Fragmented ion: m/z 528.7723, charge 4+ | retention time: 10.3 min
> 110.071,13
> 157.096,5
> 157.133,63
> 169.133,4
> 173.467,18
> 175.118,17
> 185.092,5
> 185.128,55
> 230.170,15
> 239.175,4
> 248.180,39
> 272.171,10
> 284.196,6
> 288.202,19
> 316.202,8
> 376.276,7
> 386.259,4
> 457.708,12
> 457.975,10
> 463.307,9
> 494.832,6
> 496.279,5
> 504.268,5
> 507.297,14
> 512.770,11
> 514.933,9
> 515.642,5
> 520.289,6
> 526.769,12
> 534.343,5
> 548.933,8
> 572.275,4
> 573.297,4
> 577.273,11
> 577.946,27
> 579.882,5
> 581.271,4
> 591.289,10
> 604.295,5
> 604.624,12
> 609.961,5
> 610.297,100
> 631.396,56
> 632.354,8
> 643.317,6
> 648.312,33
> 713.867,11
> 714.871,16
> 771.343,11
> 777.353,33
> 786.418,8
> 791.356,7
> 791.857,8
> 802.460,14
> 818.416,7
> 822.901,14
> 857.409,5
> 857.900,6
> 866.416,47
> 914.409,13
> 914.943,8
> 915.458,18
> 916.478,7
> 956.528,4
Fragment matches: 175.12 -> y1 +R, 288.20 -> y2 +L, 577.27 -> y4 +C[Carbamidomethyl]E, 648.31 -> y5 +A, 777.35 -> y6 +E, 914.41 -> y7 +H, 457.71 -> y7^2, 604.62 -> y17^3, 791.36 -> y15-18^2, 110.07 -> imm. H, 230.17 -> cleaved tag, 791.86 -> y15-18^2 isotope
Candidate peptides:
  [TMT6plex]-AIVPSGASTGQHEAC[Carbamidomethyl]ELR 0.90
Mods: a TMT 6/10/11-plex tag on the N-terminus and carbamidomethylation on C15
Elemental formula: C85[13C]4H147N26[15N]O30S
Precursor mass error: -1.5 ppm
Protein: Enolase (CTHT_0067300, G0SGR6)
Taxon: Chaetomium thermophilum
Neutral mass: 2111.060 Da
Order taken from the database: I2-Q11, C15-E16

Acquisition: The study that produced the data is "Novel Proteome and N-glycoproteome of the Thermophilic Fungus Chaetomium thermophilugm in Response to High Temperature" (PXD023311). Source organism: Thermochaetoides thermophila. The sample: strain: CGMCC 3.17990; material: mycelium; medium: CCM medium; time: 3 days growth; temperature: 30, 50 and 55 °C mixed in one TMT set; fraction: 14. Digested with trypsin. For these measurements the instrument was Q Exactive Plus and fragmentation was done by HCD.